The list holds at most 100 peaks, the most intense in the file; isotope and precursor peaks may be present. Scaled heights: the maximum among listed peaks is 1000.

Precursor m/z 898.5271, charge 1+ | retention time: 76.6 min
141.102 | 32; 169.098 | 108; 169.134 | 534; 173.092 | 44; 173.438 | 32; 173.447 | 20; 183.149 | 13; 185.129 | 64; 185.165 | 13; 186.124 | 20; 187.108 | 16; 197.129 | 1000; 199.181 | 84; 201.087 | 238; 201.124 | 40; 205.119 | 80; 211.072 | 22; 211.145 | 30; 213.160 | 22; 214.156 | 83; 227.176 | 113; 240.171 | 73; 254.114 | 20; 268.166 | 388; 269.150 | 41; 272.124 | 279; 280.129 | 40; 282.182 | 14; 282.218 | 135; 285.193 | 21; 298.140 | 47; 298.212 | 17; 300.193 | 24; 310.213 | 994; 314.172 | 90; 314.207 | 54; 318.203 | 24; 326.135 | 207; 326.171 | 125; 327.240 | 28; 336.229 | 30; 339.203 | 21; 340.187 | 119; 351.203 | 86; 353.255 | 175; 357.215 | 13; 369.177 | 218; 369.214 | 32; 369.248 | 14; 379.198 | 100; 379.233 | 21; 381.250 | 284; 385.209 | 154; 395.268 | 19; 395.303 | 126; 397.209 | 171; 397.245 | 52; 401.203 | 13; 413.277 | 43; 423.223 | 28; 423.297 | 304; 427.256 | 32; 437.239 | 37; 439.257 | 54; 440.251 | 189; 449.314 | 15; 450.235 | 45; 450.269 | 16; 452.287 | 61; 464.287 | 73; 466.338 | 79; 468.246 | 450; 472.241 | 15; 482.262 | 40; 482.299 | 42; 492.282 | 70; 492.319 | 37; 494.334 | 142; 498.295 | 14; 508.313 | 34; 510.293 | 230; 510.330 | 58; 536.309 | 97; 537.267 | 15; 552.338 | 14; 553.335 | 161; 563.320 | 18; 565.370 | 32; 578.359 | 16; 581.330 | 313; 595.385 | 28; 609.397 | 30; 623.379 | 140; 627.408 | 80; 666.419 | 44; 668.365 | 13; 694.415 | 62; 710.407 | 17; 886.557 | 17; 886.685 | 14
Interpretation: AEAPVILSV - firm
Theoretical neutral mass: 897.5171 Da
Mass error: +3.0 ppm
Explained intensity: 23%
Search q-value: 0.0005
Source protein: ADAMTS-like protein 3 (ADAMTSL3, P82987)
Residues whose order the peaks leave open: A1-E2, S8-V9
Assignments:
173.092: a2
187.108: y2-H2O
201.087: b2
205.119: y2
272.124: b3
300.193: y3-H2O
318.203: y3
369.177: b4
413.277: y4-H2O
440.251: a5
450.235: b5-H2O
468.246: b5
553.335: a6
563.320: b6-H2O
581.330: b6
609.397: y6-H2O
627.408: y6
666.419: a7
694.415: b7

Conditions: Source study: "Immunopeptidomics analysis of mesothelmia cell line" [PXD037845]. The sample comes from Homo sapiens. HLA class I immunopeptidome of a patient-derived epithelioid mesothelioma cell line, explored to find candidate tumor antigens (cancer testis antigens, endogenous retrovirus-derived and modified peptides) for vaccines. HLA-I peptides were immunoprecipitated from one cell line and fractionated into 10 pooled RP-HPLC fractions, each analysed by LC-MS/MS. The peptides were measured without protease digestion. Spectra were acquired on Orbitrap Fusion.